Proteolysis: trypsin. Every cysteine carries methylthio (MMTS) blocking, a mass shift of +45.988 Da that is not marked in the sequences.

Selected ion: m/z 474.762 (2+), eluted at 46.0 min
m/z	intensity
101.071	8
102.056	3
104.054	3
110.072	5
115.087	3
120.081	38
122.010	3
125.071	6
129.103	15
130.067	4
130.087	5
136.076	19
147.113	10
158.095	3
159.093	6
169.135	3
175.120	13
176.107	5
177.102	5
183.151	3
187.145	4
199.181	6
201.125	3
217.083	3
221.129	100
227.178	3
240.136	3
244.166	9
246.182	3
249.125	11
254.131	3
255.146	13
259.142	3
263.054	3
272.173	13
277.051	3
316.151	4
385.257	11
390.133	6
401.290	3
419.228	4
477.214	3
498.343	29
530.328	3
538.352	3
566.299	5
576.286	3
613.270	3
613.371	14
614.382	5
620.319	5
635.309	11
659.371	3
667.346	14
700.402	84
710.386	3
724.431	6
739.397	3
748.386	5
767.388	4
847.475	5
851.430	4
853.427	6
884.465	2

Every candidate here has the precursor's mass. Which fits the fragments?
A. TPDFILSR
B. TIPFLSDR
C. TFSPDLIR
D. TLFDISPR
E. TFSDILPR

Candidate E: TFSDILPR. How many b and y ions does each candidate match? 2 for A, 3 for B, 6 for C, 3 for D and 8 for E.

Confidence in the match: confident
Ion assignments:
| m/z | ion |
|---|---|
| 175.120 | y1 +R |
| 272.173 | y2 +P |
| 385.257 | y3 +L |
| 498.343 | y4 +I |
| 613.371 | y5 +D |
| 700.402 | y6 +S |
| 847.475 | y7 +F |
| 249.125 | b2 +TF |
| 158.095 | y1-NH3 |
| 255.146 | y2-NH3 |
| 221.129 | a2 |
| 199.181 | IL-CO internal |
| 227.178 | IL internal |
| 316.151 | SDI internal |
| 120.081 | immonium F |